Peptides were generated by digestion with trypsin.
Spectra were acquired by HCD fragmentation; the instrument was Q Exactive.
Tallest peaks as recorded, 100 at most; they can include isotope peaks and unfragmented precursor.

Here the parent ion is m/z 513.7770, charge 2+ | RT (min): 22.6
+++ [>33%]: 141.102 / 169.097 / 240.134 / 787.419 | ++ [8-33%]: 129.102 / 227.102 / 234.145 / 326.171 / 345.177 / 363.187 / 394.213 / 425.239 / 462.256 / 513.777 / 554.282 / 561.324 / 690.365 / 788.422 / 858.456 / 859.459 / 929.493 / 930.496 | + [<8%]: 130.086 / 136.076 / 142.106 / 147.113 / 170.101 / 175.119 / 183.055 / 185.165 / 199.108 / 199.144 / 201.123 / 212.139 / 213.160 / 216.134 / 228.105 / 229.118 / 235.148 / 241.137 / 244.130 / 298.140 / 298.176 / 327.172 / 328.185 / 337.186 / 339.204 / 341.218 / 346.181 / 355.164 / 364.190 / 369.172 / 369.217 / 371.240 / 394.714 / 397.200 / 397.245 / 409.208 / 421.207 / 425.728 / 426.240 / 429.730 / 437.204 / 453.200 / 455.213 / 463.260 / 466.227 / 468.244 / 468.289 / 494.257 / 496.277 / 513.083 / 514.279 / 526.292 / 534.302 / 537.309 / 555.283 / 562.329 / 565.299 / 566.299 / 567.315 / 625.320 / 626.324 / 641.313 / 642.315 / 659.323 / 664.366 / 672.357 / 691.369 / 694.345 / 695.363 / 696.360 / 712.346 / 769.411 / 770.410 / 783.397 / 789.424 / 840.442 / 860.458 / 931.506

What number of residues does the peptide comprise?
Number of residues: 10.

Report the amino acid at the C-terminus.
Lysine, i.e. K.

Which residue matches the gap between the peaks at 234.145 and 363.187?
The spacing of 129.042 matches glutamate (E), whose residue mass is 129.043.

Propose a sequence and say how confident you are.
1) PAAPEVVESK (99%)

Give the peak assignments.
y1 147.113
y2 234.145
y3 363.187
y4 462.256
y5 561.324
y6 690.365
y7 787.419
y7++ 394.213
y8 858.456
y8++ 429.730
y9 929.493
b2 169.097
b3 240.134
b4 337.186
b5 466.227
b6 565.299
b7 664.366
y1-H2O 129.102
y1-NH3 130.086
y2-H2O 216.134
y3-H2O 345.177
y6-H2O 672.357
y7-H2O 769.411
y8-H2O 840.442
a2 141.102
a3 212.139
p++ 513.777
PE-CO internal 199.108
VV internal 199.144
EV-CO internal 201.123
PE internal 227.102
EV internal 229.118
APE internal 298.140
PEV internal 326.171
EVV internal 328.185
PEVV internal 425.239
PEVVE internal 554.282
PEVVES internal 641.313
a2 isotope 142.106
b2 isotope 170.101
PE internal isotope 228.105
y2 isotope 235.148
b3 isotope 241.137
PEV internal isotope 327.172
y3-H2O isotope 346.181
y3 isotope 364.190
y7++ isotope 394.714
PEVV internal isotope 426.240
y4 isotope 463.260
p++ isotope 514.279
PEVVE internal isotope 555.283
y5 isotope 562.329
b6 isotope 566.299
PEVVES internal isotope 642.315
y6 isotope 691.369
y7-H2O isotope 770.410
y7 isotope 788.422
y7 2nd isotope 789.424
y8 isotope 859.459
y8 2nd isotope 860.458
y9 isotope 930.496
y9 2nd isotope 931.506